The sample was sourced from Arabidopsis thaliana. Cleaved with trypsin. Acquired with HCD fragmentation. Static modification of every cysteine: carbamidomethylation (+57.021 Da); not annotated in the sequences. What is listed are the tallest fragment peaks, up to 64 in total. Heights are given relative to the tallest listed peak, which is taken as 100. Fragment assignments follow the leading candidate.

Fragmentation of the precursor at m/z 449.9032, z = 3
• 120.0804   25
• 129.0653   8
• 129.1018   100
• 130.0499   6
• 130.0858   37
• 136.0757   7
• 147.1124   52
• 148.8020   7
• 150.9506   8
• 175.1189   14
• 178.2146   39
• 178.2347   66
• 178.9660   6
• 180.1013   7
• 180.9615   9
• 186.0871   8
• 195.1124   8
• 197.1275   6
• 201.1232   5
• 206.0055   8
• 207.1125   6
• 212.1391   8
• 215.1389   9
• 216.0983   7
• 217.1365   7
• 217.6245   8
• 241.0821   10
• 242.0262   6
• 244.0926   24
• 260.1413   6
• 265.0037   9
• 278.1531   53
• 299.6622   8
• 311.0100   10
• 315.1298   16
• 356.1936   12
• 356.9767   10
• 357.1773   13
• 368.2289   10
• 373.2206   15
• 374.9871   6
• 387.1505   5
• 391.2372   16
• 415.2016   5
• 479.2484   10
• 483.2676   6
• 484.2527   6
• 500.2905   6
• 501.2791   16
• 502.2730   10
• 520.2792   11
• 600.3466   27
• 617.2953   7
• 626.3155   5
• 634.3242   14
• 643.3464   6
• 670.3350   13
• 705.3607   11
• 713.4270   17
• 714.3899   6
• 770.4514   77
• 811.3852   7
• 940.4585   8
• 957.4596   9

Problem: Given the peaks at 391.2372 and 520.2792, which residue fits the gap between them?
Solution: Subtraction gives 129.0420, which matches the residue mass of glutamate (E) (129.0426).

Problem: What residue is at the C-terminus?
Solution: It is lysine (K).

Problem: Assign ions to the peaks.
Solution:
129.1018: b2^2
278.1531: y2
147.1124: y1
130.0858: y1-17
391.2372: y3
315.1298: internal EAN
634.3242: y5
357.1773: internal NEI
705.3607: y6
520.2792: y4
368.2289: b3-17
502.2730: y4-18
957.4596: b8
617.2953: y5-17
811.3852: b7-17
643.3464: b5
260.1413: y2-18
626.3155: b5-17
387.1505: internal QEE

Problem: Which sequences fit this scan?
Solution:
1. KKQEEANEIMK | firm

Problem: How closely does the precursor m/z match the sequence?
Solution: The computed m/z is 449.9027; the error is therefore +1.0 ppm.

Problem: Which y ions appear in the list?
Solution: y1, y2, y3, y4, y5 and y6.

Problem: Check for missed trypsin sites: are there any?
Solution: The chain stayed uncut after K1 and K2, which makes 2.